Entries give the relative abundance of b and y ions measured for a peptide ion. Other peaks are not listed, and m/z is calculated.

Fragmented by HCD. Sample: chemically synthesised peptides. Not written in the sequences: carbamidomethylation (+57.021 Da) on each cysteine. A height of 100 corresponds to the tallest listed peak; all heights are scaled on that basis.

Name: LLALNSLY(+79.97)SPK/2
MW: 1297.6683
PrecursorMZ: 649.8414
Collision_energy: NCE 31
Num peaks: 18
147.1128 2 y1
227.1754 92 b2
244.1656 13 y2
298.2125 66 b3
331.1976 19 y3
411.2966 4 b4
444.6968 3 y7^2
501.2388 2 y8^2
525.3395 1 b5
536.7574 1 y9^2
574.2272 31 y4
593.2994 2 y10^2
687.3113 22 y5
774.3433 48 y6
888.3863 82 y7
1001.4703 50 y8
1072.5074 100 y9
1185.5916 8 y10

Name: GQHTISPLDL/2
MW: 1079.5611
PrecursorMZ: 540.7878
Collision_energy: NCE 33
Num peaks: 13
132.1019 56 y1
247.1288 97 y2
323.1462 21 b3
361.1850 83 b7^2
417.7271 8 b8^2
424.1939 45 b4
457.2657 25 y4
475.2405 9 b9^2
537.2780 36 b5
624.3100 100 b6
721.3628 15 b7
834.4468 33 b8
949.4738 24 b9

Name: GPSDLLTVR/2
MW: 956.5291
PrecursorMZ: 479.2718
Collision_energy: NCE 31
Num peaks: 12
155.0815 35 b2
175.1190 13 y1
242.1135 12 b3
274.1874 6 y2
357.1405 14 b4
375.2350 36 y3
450.7611 19 y8^2
470.2245 3 b5
488.3191 60 y4
601.4032 50 y5
716.4301 44 y6
803.4622 100 y7

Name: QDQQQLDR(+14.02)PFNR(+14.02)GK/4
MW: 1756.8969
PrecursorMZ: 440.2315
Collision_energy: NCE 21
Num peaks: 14
244.0928 11 b2
339.8578 11 y8^3
372.1514 9 b3
377.5525 22 y9^3
420.2387 20 y10^3
451.7696 8 y7^2
462.9249 18 y11^3
505.6111 15 y12^3
509.2831 80 y8^2
543.9534 11 y13^3
565.8251 100 y9^2
628.2686 4 b5
629.8544 41 y10^2
693.8837 3 y11^2

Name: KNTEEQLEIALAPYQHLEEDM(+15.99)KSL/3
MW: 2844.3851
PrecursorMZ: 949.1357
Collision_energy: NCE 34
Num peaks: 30
110.0706 23 H immonium
132.1019 10 y1
219.1339 14 y2
344.1928 7 b3
347.2289 23 y3
365.6719 7 b6^2
422.2140 11 b7^2
473.2354 17 b4
486.7353 44 b8^2
494.2643 20 y4
543.2773 28 b9^2
559.2634 4 y9^2
578.7958 20 b10^2
602.2780 18 b5
730.3366 34 b6
738.3339 8 y6
753.3506 21 y12^2
788.8692 4 y13^2
843.4207 42 b7
867.3764 7 y7
933.4733 6 b16^2
972.4633 100 b8
980.4605 8 y8
1054.5366 4 b18^2
1085.5474 24 b9
1117.5194 8 y9
1156.5845 54 b10
1269.6685 8 b11
1340.7056 14 b12
1505.6941 7 y12

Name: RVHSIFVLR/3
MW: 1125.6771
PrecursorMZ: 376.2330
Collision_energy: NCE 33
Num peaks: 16
175.1190 37 y1
197.1215 39 b3^2
240.6375 31 b4^2
256.1768 18 b2
267.6736 1 y4^2
288.2030 23 y2
297.1795 3 b5^2
370.7137 1 b6^2
387.2714 42 y3
393.2357 43 b3
480.2677 36 b4
534.3398 100 y4
593.3518 6 b5
647.4239 11 y5
734.4559 8 y6
740.4202 2 b6

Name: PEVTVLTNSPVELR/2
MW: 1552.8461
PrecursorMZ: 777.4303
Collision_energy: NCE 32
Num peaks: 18
175.1190 8 y1
227.1026 100 b2
288.2030 16 y2
326.1711 59 b3
417.2456 3 y3
427.2187 27 b4
526.2871 14 b5
613.3668 13 y5
639.3712 5 b6
700.3988 14 y6
740.4189 1 b7
814.4418 23 y7
915.4894 55 y8
1028.5735 65 y9
1127.6418 22 y10
1228.6896 32 y11
1327.7579 14 y12
1456.8005 3 y13

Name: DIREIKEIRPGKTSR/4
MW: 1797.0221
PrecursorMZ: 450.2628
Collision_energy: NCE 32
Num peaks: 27
175.1190 9 y1
229.1183 3 b2
257.6346 1 b4^2
262.1510 3 y2
305.5225 1 y8^3
323.1876 2 y6^2
348.5367 1 y9^3
363.1987 6 y3
385.2194 10 b3
391.2350 11 y10^3
401.2381 3 y7^2
428.9297 15 y11^3
442.7455 4 b7^2
457.7802 49 y8^2
491.2936 1 y4
512.9667 2 b13^3
514.2620 39 b4
522.3015 100 y9^2
523.9777 13 y13^3
548.3151 3 y5
561.6723 2 y14^3
577.3380 2 b9^2
586.3489 37 y10^2
627.3461 16 b5
645.3679 7 y6
718.4226 1 b12^2
755.4410 2 b6